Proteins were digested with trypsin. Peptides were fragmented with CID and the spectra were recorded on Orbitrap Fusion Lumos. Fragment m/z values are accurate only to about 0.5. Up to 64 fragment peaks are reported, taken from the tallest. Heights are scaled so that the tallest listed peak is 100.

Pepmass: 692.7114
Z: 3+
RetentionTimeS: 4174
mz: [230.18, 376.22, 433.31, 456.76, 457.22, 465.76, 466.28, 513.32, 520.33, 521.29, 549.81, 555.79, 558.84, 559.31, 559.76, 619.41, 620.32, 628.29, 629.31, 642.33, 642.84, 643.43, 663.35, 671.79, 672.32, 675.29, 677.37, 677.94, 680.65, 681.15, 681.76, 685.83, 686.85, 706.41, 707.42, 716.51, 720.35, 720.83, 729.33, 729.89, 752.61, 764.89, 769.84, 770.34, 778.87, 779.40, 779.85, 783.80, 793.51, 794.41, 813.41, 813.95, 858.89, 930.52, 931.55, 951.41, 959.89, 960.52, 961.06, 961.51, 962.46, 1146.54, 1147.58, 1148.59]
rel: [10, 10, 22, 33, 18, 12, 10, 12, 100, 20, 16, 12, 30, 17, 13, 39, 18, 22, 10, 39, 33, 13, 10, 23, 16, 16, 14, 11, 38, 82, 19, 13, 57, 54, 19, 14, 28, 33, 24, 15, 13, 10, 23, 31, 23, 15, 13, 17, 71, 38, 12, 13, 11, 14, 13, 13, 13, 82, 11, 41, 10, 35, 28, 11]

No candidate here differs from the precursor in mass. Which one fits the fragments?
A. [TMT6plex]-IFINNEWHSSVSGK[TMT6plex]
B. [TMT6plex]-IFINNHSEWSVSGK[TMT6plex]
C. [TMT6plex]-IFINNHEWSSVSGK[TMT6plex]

A, peptide [TMT6plex]-IFINNEWHSSVSGK[TMT6plex]. Matched b and y ions per candidate: 16 for A, 10 for B and 11 for C.

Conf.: confident, 99%
Assignments: y3+ = 520.33; b6+ = 960.52; y6+ = 793.51; p-H2O+++ = 686.85; y5+ = 706.41; y4+ = 619.41; b8++ = 642.33; y10++ = 680.65; y6+ isotope = 794.41; b7+ = 1146.54; y8++ = 558.84; b10-H2O++ = 720.35; b7+ isotope = 1147.58; b10++ = 729.33; b11++ = 778.87; y2+ = 433.31; y3+ isotope = 521.29; y5+ isotope = 707.42; y4+ isotope = 620.32; y7+ = 930.52; b9++ = 685.83; y7++ = 465.76; b12-H2O++ or b5-H2O+ = 813.41; y1+ = 376.22